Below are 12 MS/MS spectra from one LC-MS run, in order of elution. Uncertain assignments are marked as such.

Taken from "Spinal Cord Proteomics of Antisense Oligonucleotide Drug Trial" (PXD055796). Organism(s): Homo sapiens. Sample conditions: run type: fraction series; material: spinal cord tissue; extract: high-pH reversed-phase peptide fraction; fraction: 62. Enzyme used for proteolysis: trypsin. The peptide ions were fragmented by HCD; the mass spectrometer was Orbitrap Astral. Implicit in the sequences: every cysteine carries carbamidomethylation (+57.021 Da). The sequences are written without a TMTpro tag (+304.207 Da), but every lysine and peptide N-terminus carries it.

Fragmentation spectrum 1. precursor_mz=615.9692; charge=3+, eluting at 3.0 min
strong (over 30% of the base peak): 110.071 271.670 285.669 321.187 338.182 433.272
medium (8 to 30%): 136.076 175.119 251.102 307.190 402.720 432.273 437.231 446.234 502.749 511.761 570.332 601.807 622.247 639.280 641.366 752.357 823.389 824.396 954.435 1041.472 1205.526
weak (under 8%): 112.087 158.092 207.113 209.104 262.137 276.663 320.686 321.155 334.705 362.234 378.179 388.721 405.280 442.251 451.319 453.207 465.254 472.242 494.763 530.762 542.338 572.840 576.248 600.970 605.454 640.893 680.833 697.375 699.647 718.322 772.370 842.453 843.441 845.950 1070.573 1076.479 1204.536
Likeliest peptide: QHAYSMALGEDYR isolated at M+1 (very high)
Molecular formula: C74[13C]7H122N20[15N]2O25S; Neutral mass: 1844.886 Da (M+1 peak)
Matched peaks: 110.07 is imm. H | 112.09 is imm. R-NH3 | 136.08 is imm. Y | 158.09 is y1-NH3 | 175.12 is y1 | 209.10 is int. HA | 251.10 is int. YS | 276.66 is b2-H2O^2 | 285.67 is b2^2 | 321.16 is y2-NH3 | 321.19 is b3^2 | 338.18 is y2 | 402.72 is b4^2 | 405.28 is a1 | 433.27 is b1 | 437.23 is b5-H2O^2 | 446.23 is b5^2 | 453.21 is y3 | 502.75 is b6-H2O^2 | 511.76 is b6^2 | 542.34 is a2 | 570.33 is b2 | 622.25 is y5-NH3 | 639.28 is y5 | 641.37 is b3 | 752.36 is y6 | 823.39 is y7 | 824.40 is y7 M+1 | 954.44 is y8 | 1041.47 is y9 | 1204.54 is y10

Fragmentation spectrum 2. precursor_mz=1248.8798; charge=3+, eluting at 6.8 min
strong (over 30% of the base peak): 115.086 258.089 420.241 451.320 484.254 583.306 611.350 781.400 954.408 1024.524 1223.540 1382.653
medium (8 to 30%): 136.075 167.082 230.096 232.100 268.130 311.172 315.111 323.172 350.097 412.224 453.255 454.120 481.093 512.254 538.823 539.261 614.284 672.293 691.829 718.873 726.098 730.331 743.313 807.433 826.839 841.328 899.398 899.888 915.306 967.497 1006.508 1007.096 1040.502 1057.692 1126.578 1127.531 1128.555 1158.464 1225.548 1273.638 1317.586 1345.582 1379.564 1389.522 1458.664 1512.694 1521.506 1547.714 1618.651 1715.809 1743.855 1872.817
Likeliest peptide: DYPTCVSCGCNPVGSASDEPCTGPCVCK isolated at M+2 (high)
Molecular formula: C139[13C]14H242N38[15N]4O54S6; Neutral mass: 3743.618 Da (M+2 peak)
Matched peaks: 136.08 is imm. Y | 311.17 is int. NPV | 315.11 is int. GPC | 420.24 is b1 | 451.32 is y1 | 484.25 is y5^2 | 583.31 is b2 | 611.35 is y2 | 691.83 is y9^2 | 781.40 is b4 | 967.50 is y5 | 1024.52 is y6 | 1040.50 is b6 | 1127.53 is b7 | 1382.65 is y9 | 1618.65 is b11

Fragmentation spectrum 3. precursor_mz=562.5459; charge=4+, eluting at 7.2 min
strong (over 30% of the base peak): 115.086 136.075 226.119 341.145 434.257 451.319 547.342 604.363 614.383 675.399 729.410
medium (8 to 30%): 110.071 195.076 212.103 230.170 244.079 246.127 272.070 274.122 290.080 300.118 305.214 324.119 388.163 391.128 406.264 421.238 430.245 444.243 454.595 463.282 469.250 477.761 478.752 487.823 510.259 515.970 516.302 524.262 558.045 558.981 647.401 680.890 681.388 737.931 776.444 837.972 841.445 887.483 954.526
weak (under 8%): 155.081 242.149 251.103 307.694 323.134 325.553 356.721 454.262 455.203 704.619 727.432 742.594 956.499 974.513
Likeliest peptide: ELGATECINPQDYK isolated at M+1 (very high)
Molecular formula: C85[13C]14H158N20[15N]4O32S; Neutral mass: 2246.154 Da (M+1 peak)
Matched peaks: 136.08 is imm. Y | 212.10 is int. NP | 226.12 is int. PQ | 242.15 is int. LGA | 246.13 is int. CI-CO | 272.07 is int. EC-H2O | 274.12 is int. CI | 290.08 is int. EC | 305.21 is intact tag | 307.69 is y2^2 | 341.15 is int. PQD | 388.16 is int. CIN | 391.13 is int. TEC | 406.26 is a1 | 434.26 is b1 | 451.32 is y1 | 469.25 is y5-NH3^2 | 477.76 is y5^2 | 547.34 is b2 | 558.05 is precursor-NH3^4 | 604.36 is b3 | 614.38 is y2 | 647.40 is a4 | 675.40 is b4 | 729.41 is y3 | 776.44 is b5 | 887.48 is b6-H2O | 954.53 is y5

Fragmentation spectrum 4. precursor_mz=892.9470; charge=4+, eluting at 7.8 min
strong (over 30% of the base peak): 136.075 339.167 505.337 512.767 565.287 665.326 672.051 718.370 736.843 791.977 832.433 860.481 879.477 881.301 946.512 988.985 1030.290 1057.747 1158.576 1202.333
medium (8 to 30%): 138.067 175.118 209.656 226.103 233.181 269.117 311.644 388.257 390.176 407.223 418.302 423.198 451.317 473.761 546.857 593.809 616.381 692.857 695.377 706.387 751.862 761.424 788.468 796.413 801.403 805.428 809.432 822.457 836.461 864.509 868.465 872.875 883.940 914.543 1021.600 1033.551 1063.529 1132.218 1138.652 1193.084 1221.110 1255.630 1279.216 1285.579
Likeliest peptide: ISN[+0.9840]SATYSGSVAPANSALGQTQPSDQDTLVQR (low)
Neutral mass: 3567.759 Da
Matched peaks: 136.08 is imm. Y | 175.12 is y1 | 418.30 is b1 | 505.34 is b2 | 616.38 is y5 | 879.48 is b6 | 1063.53 is y20^2 | 1158.58 is y10 | 1255.63 is b10-H2O

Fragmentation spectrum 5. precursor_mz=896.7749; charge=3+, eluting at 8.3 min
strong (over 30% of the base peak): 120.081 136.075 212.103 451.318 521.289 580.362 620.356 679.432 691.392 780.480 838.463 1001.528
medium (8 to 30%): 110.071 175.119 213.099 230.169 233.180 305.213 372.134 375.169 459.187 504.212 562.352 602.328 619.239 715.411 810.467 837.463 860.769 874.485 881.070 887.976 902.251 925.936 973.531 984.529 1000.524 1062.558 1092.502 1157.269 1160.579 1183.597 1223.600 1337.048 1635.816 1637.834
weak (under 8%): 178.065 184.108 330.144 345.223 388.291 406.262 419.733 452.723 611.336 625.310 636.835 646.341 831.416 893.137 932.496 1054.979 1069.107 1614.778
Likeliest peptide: TDVAFYPNYEDCQTVEK isolated at M+1 (high); TDVAFYPN[+0.9840]YEDCQTVEK (very low)
The 1 Da shift has two readings: isotope or deamidation.
Molecular formula: C107[13C]14H181N23[15N]4O39S; Neutral mass: 2687.303 Da (M+1 peak)
Matched peaks under the best match: 120.08 is imm. F | 136.08 is imm. Y | 184.11 is int. PN-CO | 212.10 is int. PN | 305.21 is intact tag | 375.17 is int. YPN | 406.26 is b1 | 451.32 is y1 | 504.21 is int. PNYE | 521.29 is b2 | 562.35 is y2-H2O | 580.36 is y2 | 619.24 is int. PNYED | 620.36 is b3 | 679.43 is y3 | 691.39 is b4 | 780.48 is y4 | 810.47 is a5 | 838.46 is b5 | 973.53 is a6 | 1001.53 is b6 | 1183.60 is y7

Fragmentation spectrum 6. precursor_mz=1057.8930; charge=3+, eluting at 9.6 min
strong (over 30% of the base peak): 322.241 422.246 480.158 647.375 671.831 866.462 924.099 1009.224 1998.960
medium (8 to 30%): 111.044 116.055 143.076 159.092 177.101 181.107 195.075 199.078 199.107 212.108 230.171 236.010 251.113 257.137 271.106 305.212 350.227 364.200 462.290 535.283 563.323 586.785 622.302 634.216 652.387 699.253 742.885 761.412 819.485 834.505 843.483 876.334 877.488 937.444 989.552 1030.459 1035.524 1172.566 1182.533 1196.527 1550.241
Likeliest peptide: MEGGGAEVHAQLPSLEGDLRGPDVK isolated at M+1 (very low); MEGGGAEVHAQ[+0.9840]LPSLEGDLRGPDVK (very low)
The 1 Da shift has two readings: isotope or deamidation.
Neutral mass: 3170.657 Da (M+1 peak)
Matched peaks under the best match: 305.21 is intact tag | 586.79 is b9^2 | 622.30 is b10^2 | 742.89 is b12^2 | 819.49 is y5 | 1035.52 is b8 | 1172.57 is b9

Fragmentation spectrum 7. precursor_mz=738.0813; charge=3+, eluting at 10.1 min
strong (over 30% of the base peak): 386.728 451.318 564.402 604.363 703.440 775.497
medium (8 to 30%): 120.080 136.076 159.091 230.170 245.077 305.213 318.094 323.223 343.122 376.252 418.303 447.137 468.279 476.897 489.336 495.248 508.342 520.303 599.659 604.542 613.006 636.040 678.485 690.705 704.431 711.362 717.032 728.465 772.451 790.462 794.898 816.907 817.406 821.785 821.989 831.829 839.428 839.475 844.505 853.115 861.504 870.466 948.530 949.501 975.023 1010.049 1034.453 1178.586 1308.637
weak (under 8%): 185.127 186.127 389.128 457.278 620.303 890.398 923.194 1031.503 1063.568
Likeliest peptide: ALDVSASDDEIARLK isolated at M+1 (high)
Molecular formula: C83[13C]14H165N21[15N]4O32; Neutral mass: 2211.222 Da (M+1 peak)
Matched peaks: 305.21 is intact tag | 318.09 is int. SDD | 376.25 is b1 | 389.13 is int. ASDD | 447.14 is int. SDDE | 451.32 is y1 | 489.34 is b2 | 508.34 is y6-H2O^2 | 564.40 is y2 | 604.36 is b3 | 703.44 is b4 | 772.45 is b5-H2O | 790.46 is b5 | 861.50 is b6 | 948.53 is b7 | 1063.57 is b8 | 1178.59 is b9

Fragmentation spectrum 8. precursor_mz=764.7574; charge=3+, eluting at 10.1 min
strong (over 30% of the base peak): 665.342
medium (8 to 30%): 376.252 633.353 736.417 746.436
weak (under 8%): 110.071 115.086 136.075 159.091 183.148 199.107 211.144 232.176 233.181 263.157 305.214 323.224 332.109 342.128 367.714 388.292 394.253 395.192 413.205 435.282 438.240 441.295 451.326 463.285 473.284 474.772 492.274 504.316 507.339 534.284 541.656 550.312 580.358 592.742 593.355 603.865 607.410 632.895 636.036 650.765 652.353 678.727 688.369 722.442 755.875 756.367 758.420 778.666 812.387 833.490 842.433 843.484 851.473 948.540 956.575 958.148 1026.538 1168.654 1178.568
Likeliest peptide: NDVLPLSN[+0.9840]SVPEDVGK (high)
Molecular formula: C88[13C]14H168N20[15N]4O34; Mass error: -0.1 ppm; Neutral mass: 2291.250 Da
Matched peaks: 305.21 is intact tag | 451.33 is y1 | 474.77 is y6^2 | 534.28 is b2 | 607.41 is y3 | 633.35 is b3 | 722.44 is y4 | 746.44 is b4 | 843.48 is b5 | 851.47 is y5 | 948.54 is y6 | 956.58 is b6

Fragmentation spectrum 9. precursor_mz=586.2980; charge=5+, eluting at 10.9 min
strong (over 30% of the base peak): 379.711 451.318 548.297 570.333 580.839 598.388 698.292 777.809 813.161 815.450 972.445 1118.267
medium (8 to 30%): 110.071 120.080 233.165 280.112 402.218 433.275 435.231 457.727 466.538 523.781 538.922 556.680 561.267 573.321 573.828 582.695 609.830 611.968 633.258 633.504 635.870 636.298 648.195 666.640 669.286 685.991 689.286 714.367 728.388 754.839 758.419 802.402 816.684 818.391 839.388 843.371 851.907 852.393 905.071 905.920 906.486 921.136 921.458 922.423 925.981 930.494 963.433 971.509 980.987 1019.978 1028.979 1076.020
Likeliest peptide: QDPGTELLHCENEDLICFK isolated at M+1 (low)
Neutral mass: 2926.454 Da (M+1 peak)
Matched peaks: 110.07 is imm. H | 120.08 is imm. F | 379.71 is y3^2 | 433.28 is b1 | 451.32 is y1 | 548.30 is b2 | 582.70 is precursor-NH3^5 | 598.39 is y2 | 758.42 is y3 | 905.92 is b13-NH3^2 | 963.43 is b14-NH3^2 | 1019.98 is b15-NH3^2 | 1076.02 is b16-H2O^2

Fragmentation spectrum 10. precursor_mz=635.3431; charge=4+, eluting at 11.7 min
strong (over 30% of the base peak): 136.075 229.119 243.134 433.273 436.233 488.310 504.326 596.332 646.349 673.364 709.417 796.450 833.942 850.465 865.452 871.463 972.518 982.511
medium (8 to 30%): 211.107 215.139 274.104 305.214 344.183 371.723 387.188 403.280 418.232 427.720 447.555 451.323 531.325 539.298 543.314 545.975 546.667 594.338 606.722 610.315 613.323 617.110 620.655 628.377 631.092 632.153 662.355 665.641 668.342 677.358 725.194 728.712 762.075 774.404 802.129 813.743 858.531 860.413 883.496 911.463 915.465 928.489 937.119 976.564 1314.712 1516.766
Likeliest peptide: QYLSGELEVELTPQGTLAER isolated at M+1 (high)
Molecular formula: C105[13C]7H182N26[15N]2O38; Neutral mass: 2537.343 Da (M+1 peak)
Matched peaks: 136.08 is imm. Y | 274.10 is int. SGE | 305.21 is intact tag | 344.18 is int. ELT | 387.19 is int. LSGE | 427.72 is y8-NH3^2 | 433.27 is b1 | 436.23 is y8^2 | 596.33 is b2 | 646.35 is y6 | 709.42 is b3 | 774.40 is y7 | 796.45 is b4 | 833.94 is y15-H2O^2 | 871.46 is y8 | 972.52 is y9 | 982.51 is b6

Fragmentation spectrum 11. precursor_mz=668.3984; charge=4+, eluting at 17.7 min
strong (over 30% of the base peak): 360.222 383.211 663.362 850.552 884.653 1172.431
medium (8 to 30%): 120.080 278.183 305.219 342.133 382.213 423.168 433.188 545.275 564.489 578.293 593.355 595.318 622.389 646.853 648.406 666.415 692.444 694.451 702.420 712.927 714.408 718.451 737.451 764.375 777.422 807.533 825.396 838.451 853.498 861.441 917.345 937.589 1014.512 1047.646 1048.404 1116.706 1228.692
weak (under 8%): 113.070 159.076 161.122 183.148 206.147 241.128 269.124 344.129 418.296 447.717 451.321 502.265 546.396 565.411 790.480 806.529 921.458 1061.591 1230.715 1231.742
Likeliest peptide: IFTALPLGNPIYQMLELK isolated at M+1 (moderate)
Neutral mass: 2669.564 Da (M+1 peak)
Matched peaks: 120.08 is imm. F | 418.30 is b1 | 451.32 is y1 | 546.40 is y2-H2O | 648.41 is b3-H2O | 666.42 is b3 | 737.45 is b4 | 806.53 is y4 | 807.53 is y4 M+1 | 1228.69 is y7 | 1231.74 is b9

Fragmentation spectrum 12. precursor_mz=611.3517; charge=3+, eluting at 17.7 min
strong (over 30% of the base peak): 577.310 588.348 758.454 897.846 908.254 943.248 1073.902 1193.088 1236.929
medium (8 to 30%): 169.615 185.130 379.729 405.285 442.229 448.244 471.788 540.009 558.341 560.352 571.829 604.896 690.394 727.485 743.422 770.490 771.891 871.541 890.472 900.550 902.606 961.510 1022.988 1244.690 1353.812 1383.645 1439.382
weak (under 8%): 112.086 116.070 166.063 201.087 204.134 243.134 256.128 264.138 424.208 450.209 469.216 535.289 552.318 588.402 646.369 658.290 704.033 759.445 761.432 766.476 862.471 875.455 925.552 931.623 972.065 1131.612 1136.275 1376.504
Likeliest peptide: PWIGLAEALGTLMR (very high)
Molecular formula: C78[13C]7H139N19[15N]2O21S; Mass error: -1.0 ppm; Neutral mass: 1831.033 Da
Matched peaks: 112.09 is imm. R-NH3 | 560.35 is a2 | 577.31 is y5 | 588.35 is b2 | 690.39 is y6 | 743.42 is y7-H2O | 758.45 is b4 | 761.43 is y7 | 871.54 is b5 | 890.47 is y8 | 961.51 is y9 | 1131.61 is y11 | 1244.69 is y12